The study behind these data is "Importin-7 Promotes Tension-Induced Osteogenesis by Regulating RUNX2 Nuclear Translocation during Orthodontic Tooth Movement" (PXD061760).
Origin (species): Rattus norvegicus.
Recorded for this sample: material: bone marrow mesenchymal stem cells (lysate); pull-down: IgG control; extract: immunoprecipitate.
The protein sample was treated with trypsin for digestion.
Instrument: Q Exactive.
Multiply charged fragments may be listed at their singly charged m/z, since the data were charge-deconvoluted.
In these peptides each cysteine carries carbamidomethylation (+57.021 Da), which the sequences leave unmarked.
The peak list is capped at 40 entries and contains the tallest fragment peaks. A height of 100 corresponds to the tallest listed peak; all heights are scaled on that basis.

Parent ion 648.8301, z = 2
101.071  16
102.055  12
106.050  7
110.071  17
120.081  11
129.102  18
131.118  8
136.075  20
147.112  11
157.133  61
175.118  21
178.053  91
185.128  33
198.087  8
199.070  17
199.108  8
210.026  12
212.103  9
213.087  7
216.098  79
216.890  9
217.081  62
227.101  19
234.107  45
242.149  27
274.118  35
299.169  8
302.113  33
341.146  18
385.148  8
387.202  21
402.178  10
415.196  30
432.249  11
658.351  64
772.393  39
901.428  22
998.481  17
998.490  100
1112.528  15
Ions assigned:
175.12	y1 +R
432.25	y4 +SVA
658.35	y6 +PE
772.39	y7 +N
901.43	y8 +E
998.49	y9 +P
1112.53	y10 +N
185.13	b2 +AI
299.17	b3 +N
157.13	a2
341.15	int(NPE)
102.06	Imm-E
Putative peptide: AINPENPESVAR, 0.99
Formula: C54H89N17O20 | Precursor mass error: -1.0 ppm | Cleavages seen: 7 of 11 | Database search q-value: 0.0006 | Stretches of unproven order: A1-I2, P7-E8, S9-A11